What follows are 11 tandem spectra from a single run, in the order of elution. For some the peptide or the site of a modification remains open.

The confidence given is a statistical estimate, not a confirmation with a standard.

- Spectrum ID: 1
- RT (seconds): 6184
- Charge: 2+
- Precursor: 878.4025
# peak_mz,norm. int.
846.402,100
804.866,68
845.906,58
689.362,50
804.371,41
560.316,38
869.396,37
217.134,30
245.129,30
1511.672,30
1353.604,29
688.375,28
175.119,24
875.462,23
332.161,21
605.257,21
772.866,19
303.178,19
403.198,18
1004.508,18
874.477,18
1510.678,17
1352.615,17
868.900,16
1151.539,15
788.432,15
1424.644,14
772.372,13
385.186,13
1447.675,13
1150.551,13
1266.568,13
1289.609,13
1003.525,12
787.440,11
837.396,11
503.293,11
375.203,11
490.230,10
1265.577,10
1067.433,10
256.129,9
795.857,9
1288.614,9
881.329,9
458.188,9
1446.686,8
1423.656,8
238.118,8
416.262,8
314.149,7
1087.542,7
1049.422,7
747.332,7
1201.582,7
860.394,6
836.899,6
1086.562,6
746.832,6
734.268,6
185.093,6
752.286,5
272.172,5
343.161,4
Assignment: FPSASDM[+15.9949]ESVQGSIQR with an M+1 precursor
Reliability: moderate
Competing matches: FPSASDM[+15.9949]ESVQ[+0.9840]GSIQR (very low)
A deamidated peptide is hard to tell from a heavier isotope of the unmodified one.
Fragment ions for the first candidate: 175.119 (y1), 185.093 (int PS), 217.134 (a2), 238.118 (int PSA-H2O), 245.129 (b2), 256.129 (int PSA), 303.178 (y2), 314.149 (b3-H2O), 332.161 (b3), 343.161 (int PSAS), 375.203 (a4), 385.186 (b4-H2O), 403.198 (b4), 416.262 (y3), 458.188 (int PSASD), 490.230 (b5), 503.293 (y4), 560.316 (y5), 605.257 (b6), 688.375 (y6), 746.832 (y14-H2O^2), 747.332 (y14-NH3^2), 752.286 (b7), 772.372 (y15-CH4SO^2), 787.440 (y7), 795.857 (y15-NH3^2), 804.371 (y15^2), 804.866 (y15^2 iso1), 845.906 (precursor-CH4SO^2), 846.402 (precursor-CH4SO^2 iso1), 868.900 (precursor-H2O^2), 869.396 (precursor-NH3^2), 874.477 (y8), 881.329 (b8), 1003.525 (y9), 1049.422 (b10-H2O), 1067.433 (b10), 1086.562 (y10-CH4SO), 1150.551 (y10), 1201.582 (y11-CH4SO), 1265.577 (y11), 1288.614 (y12-CH4SO), 1289.609 (y12-CH4SO iso1), 1352.615 (y12), 1423.656 (y13), 1446.686 (y14-CH4SO), 1510.678 (y14), 1511.672 (y14 iso1)

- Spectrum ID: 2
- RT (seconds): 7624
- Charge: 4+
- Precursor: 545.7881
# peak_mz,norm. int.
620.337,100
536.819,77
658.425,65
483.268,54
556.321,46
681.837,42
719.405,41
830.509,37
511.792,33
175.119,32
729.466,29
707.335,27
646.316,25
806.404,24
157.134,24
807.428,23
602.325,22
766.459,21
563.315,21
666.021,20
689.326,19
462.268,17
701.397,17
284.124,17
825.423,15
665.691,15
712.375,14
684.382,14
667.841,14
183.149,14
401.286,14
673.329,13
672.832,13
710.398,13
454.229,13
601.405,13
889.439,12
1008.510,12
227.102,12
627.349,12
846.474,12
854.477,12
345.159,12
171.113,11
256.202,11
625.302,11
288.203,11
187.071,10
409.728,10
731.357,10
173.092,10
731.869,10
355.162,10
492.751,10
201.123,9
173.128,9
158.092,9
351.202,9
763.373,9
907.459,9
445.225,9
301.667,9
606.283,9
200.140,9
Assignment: N[+0.9840]ANHKLDTLPEGAVVGTSSLR
Reliability: high
Competing matches: NAN[+0.9840]HKLDTLPEGAVVGTSSLR (very low)
Too few site-determining ions to place the modification firmly.
Explained intensity: 35%
Fragment ions for the first candidate: 158.092 (y1-NH3), 175.119 (y1), 187.071 (b2), 284.124 (int PEG), 288.203 (y2), 301.667 (y6-H2O^2), 351.202 (y7-H2O^2), 355.162 (int PEGA), 454.229 (int PEGAV), 462.268 (y4), 563.315 (y5), 602.325 (y6-H2O), 620.337 (y6), 627.349 (y18^3), 646.316 (b12^2), 672.832 (b13-H2O^2), 673.329 (b13-NH3^2), 681.837 (b13^2), 701.397 (y7-H2O), 719.405 (y7), 1008.510 (b9)

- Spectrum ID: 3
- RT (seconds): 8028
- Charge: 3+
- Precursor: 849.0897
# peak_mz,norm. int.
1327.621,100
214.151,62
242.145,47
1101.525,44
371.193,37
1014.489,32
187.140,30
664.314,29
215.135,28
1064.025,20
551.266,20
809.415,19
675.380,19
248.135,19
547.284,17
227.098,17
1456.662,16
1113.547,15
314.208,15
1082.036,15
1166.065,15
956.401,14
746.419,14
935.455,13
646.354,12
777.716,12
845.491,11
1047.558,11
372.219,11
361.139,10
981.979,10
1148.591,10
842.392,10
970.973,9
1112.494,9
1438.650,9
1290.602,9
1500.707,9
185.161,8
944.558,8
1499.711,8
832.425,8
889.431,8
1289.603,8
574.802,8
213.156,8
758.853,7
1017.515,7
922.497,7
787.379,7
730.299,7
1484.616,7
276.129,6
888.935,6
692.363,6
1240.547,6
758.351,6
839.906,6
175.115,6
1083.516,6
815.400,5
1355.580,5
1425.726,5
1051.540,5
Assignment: TLPDGVSVSQDN[+0.9840]NC[+57.0215]IVVAPSTSKR
Reliability: low
Competing matches: TLPDGVSVSQDNN[+0.9840]C[+57.0215]IVVAPSTSKR (very low); TLPDGVSVSQ[+0.9840]DNNC[+57.0215]IVVAPSTSKR (very low)
Too few site-determining ions to place the modification firmly.
Fragment ions for the first candidate: 215.135 (b2), 675.380 (y6), 746.419 (y7), 777.716 (y22^3), 845.491 (y8), 888.935 (y16^2), 889.431 (y16^2 iso1), 944.558 (y9), 981.979 (y18^2), 1166.065 (y22^2)

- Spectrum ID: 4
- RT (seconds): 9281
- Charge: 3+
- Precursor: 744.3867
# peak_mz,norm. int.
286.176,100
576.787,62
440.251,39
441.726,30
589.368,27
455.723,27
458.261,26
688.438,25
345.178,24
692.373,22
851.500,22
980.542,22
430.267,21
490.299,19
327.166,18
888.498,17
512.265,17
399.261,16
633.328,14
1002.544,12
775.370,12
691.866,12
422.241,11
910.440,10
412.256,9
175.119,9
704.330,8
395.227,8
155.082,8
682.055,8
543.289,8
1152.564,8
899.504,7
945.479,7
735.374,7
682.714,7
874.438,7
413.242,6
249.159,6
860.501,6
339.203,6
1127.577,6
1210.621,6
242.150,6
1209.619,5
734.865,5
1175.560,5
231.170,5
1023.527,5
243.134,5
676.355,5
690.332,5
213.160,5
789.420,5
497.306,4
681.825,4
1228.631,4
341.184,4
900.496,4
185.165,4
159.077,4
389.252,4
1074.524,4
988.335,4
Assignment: VLLHNDPVNTM[+15.9949]EYVVTTLR with an M+1 precursor
Reliability: moderate
Competing matches: VLLHNDPVN[+0.9840]TM[+15.9949]EYVVTTLR (very low)
A deamidated peptide is hard to tell from a heavier isotope of the unmodified one.
Fragment ions for the first candidate: 175.119 (y1), 185.165 (a2), 213.160 (b2), 389.252 (y3), 490.299 (y4), 543.289 (b10-H2O^2), 589.368 (y5), 681.825 (b12-NH3^2), 688.438 (y6), 690.332 (b12^2), 692.373 (b6), 789.420 (b7), 851.500 (y7), 860.501 (a8), 888.498 (b8), 980.542 (y8), 1002.544 (b9), 1127.577 (y9), 1210.621 (y10-H2O), 1228.631 (y10)

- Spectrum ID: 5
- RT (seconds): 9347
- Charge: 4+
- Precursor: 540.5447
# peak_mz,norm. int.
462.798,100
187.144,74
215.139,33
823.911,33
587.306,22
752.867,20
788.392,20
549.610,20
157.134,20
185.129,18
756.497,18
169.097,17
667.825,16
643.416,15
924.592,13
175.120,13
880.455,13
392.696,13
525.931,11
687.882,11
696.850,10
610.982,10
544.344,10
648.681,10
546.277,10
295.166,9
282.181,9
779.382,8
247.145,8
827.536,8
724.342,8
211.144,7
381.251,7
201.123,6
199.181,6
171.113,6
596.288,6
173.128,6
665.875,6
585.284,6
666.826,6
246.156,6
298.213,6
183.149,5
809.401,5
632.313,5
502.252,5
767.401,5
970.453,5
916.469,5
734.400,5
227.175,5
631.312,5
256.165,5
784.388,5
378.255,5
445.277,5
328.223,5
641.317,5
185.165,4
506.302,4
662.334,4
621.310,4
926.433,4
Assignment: TLLAIAAGLHQVADTHHYAR with an M+1 precursor
Reliability: very high
Competing matches: none
Explained intensity: 56%
Fragment ions: 157.134 (int LA-CO), 171.113 (int GL), 175.120 (y1), 185.129 (int LA), 187.144 (a2), 199.181 (int LL-CO), 215.139 (b2), 227.175 (int LL), 246.156 (y2), 256.165 (int AIA), 298.213 (int LLA), 328.223 (b3), 381.251 (b4-H2O), 392.696 (y6^2), 502.252 (y13^3), 525.931 (y14^3), 546.277 (y4), 549.610 (y15^3), 587.306 (y16^3), 610.982 (y17^3), 648.681 (y18^3), 667.825 (y11^2), 687.882 (b14^2), 752.867 (y13^2), 779.382 (y14-H2O^2), 784.388 (y6), 788.392 (y14^2), 823.911 (y15^2), 880.455 (y16^2), 970.453 (y8)

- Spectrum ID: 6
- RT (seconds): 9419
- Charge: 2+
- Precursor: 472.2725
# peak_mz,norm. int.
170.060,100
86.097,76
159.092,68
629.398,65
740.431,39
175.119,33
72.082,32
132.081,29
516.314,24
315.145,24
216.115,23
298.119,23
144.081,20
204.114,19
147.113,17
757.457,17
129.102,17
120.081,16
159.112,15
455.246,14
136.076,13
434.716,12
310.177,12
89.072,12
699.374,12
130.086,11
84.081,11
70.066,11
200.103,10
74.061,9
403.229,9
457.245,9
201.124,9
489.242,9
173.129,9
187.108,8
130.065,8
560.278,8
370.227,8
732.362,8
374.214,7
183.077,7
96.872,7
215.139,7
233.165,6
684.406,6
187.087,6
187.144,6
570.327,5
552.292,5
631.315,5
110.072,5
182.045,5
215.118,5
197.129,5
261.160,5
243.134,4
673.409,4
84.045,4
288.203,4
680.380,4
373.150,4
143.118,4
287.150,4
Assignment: WQILLDR
Reliability: very high
Competing matches: none
Explained intensity: 40%; Peptide ends: one end was not made by the enzyme
Fragment ions: 84.045 (immonium Q-NH3), 86.097 (immonium L/I), 159.092 (immonium W), 175.119 (y1), 287.150 (a2), 298.119 (b2-NH3), 315.145 (b2), 370.227 (y6-H2O^2), 403.229 (y3), 516.314 (y4), 629.398 (y5), 740.431 (y6-NH3), 757.457 (y6)

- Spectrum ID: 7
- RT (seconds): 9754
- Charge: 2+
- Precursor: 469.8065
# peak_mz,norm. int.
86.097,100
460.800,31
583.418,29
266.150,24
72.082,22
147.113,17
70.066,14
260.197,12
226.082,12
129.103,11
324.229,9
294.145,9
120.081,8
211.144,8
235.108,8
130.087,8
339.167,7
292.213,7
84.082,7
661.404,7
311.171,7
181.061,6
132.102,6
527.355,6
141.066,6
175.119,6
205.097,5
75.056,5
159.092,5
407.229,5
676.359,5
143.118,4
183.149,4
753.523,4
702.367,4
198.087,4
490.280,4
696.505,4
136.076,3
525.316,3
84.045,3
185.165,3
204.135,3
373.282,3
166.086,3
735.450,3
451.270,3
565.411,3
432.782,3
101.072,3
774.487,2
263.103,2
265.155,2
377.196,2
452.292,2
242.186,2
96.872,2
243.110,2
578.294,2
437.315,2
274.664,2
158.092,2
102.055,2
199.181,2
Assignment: [+57.0215]-QGILPLLK
Reliability: high
Competing matches: none
Explained intensity: 62%
Fragment ions: 70.066 (immonium P), 84.045 (immonium Q-NH3), 84.082 (immonium K-NH3), 86.097 (immonium L/I), 101.072 (immonium Q), 129.103 (y1-H2O), 130.087 (y1-NH3), 147.113 (y1), 158.092 (a1), 183.149 (int LP-CO), 211.144 (int LP), 226.082 (b2-NH3), 242.186 (y2-H2O), 243.110 (b2), 260.197 (y2), 292.213 (y5^2), 324.229 (int ILP), 339.167 (b3-NH3), 373.282 (y3), 437.315 (int ILPL), 451.270 (b4-H2O), 460.800 (precursor-H2O^2), 583.418 (y5), 661.404 (b6-H2O), 696.505 (y6), 753.523 (y7), 774.487 (b7-H2O)

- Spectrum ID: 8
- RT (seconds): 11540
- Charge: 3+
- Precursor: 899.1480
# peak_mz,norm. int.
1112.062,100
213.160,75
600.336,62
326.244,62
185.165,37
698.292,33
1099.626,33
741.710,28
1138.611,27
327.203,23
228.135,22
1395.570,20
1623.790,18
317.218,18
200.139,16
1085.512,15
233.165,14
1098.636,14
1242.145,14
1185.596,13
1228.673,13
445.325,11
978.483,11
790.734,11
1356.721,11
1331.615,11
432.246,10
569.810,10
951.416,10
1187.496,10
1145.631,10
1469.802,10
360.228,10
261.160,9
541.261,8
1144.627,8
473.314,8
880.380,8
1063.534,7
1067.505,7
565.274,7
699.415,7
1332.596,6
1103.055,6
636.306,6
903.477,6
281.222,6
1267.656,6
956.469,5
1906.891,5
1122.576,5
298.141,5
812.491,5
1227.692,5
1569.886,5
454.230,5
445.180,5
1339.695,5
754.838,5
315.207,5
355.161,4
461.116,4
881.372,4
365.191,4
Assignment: LVLFPGLSADSAEKEPGGDLVPAN[+0.9840]AVK
Reliability: high
Competing matches: none
Explained intensity: 55%
Fragment ions: 185.165 (a2), 213.160 (b2), 233.165 (int LF-CO), 261.160 (int LF), 317.218 (y3), 326.244 (b3), 355.161 (int PAN[+0.9840]A), 360.228 (int VLF), 432.246 (y4), 454.230 (int PAN[+0.9840]AV), 473.314 (b4), 541.261 (int PGLSAD), 569.810 (y12^2), 600.336 (y6), 790.734 (y24^3), 812.491 (y8), 978.483 (y20^2), 1063.534 (y22^2), 1103.055 (y23-H2O^2), 1112.062 (y23^2), 1138.611 (y12), 1185.596 (y24^2), 1242.145 (y25^2), 1267.656 (y13)

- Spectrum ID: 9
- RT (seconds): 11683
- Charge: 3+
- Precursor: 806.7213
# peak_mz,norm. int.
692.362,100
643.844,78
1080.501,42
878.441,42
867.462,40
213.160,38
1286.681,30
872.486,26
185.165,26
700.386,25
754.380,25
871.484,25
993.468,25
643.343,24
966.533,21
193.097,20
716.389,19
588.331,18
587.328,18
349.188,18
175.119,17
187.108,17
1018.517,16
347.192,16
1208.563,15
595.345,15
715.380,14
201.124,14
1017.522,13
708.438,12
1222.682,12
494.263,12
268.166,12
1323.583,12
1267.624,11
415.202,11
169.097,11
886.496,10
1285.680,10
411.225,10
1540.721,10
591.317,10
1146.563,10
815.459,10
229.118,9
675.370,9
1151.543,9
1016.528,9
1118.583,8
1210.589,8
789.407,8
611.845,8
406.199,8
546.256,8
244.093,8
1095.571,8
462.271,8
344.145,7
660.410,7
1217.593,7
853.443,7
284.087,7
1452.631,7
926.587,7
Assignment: YK[+57.0215]IEYIVEDGASDWPTFAEK
Reliability: low
Competing matches: [+57.0215]-YKIEYIVEDGASDWPTFAEK (very low)
Too few site-determining ions to place the modification firmly.
Fragment ions for the first candidate: 244.093 (int DGA), 344.145 (int VED), 347.192 (y3), 349.188 (b2), 406.199 (int IEY), 462.271 (b3), 494.263 (y4), 546.256 (int PTFAE), 591.317 (b4), 692.362 (y6), 754.380 (b5), 867.462 (b6), 878.441 (y7), 966.533 (b7), 993.468 (y8), 1080.501 (y9), 1095.571 (b8), 1151.543 (y10), 1208.563 (y11), 1267.624 (b10), 1323.583 (y12), 1452.631 (y13), 1540.721 (b13)

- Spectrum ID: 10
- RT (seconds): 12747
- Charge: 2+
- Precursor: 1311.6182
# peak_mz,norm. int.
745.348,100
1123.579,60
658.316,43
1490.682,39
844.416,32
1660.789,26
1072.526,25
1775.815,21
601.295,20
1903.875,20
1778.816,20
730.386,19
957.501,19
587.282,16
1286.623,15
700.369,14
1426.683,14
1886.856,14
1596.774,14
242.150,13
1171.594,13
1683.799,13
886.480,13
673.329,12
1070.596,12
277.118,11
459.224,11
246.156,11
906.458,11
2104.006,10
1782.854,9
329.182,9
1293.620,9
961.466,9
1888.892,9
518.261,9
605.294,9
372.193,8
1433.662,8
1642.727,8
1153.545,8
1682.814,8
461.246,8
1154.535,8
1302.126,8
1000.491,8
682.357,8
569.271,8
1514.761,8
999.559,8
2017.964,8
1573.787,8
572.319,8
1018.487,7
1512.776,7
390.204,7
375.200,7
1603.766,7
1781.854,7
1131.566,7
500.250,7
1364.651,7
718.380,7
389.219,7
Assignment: EFLQSIQDGLGM[+15.9949]DVDLVSGPEEAR with an M+1 precursor
Reliability: high
Competing matches: none
Explained intensity: 64%
Fragment ions: 242.150 (int LQ), 246.156 (y2), 277.118 (b2), 329.182 (int LQS), 372.193 (b3-H2O), 375.200 (y3), 389.219 (int FLQ), 390.204 (b3), 500.250 (b4-H2O), 518.261 (b4), 587.282 (b5-H2O), 601.295 (y5), 605.294 (b5), 658.316 (y6), 700.369 (b6-H2O), 718.380 (b6), 745.348 (y7), 844.416 (y8), 957.501 (y9), 961.466 (b8), 1018.487 (b9), 1072.526 (y10), 1131.566 (b10), 1171.594 (y11), 1286.623 (y12), 1302.126 (precursor-H2O^2), 1426.683 (y14-CH4SO), 1433.662 (y13), 1490.682 (y14), 1603.766 (y15), 1660.789 (y16), 1775.815 (y17), 1886.856 (y18-NH3), 1903.875 (y18), 2104.006 (y20)

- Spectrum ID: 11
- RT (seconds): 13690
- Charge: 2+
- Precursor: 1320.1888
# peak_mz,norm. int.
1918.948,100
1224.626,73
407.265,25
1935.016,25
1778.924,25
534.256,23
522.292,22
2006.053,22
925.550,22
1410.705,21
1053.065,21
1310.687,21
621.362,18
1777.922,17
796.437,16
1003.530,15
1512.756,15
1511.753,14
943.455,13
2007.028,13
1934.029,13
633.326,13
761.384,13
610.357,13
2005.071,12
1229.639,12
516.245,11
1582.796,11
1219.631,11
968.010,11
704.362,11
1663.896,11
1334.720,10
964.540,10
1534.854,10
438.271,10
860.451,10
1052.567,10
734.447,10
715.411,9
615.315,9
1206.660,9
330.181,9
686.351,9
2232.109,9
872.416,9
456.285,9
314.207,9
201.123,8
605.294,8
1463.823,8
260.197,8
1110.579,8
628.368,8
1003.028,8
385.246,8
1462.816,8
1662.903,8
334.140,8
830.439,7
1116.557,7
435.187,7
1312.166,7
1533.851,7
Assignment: VTFADVAGVDEAKQELTEIVDFLK with an M+2 precursor
Reliability: very high
Competing matches: none
Explained intensity: 47%
Fragment ions: 201.123 (b2), 260.197 (y2), 330.181 (b3-H2O), 334.140 (int FAD), 407.265 (y3), 435.187 (int TFAD), 516.245 (b5-H2O), 522.292 (y4), 534.256 (b5), 615.315 (b6-H2O), 621.362 (y5), 633.326 (b6), 686.351 (b7-H2O), 704.362 (b7), 734.447 (y6), 761.384 (b8), 860.451 (b9), 943.455 (b18-H2O^2), 964.540 (y8), 1003.028 (y18^2), 1003.530 (y18^2 iso1), 1052.567 (y19^2), 1053.065 (y19^2 iso1), 1206.660 (y10), 1334.720 (y11), 1462.816 (y12), 1463.823 (y12 iso1), 1533.851 (y13), 1534.854 (y13 iso1), 1662.903 (y14), 1663.896 (y14 iso1), 1777.922 (y15), 1778.924 (y15 iso1), 1934.029 (y17), 1935.016 (y17 iso1)

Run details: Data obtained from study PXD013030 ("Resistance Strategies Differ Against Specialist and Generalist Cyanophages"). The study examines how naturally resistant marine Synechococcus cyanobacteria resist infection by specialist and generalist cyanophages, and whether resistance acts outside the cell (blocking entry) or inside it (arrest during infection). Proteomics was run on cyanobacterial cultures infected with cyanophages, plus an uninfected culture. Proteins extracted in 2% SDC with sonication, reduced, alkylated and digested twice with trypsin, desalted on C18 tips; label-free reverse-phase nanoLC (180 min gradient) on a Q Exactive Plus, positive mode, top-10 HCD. Sample details: organism: Synechococcus; treatment: cyanophage infection. Proteolytic enzyme: trypsin. Fragmentation: HCD.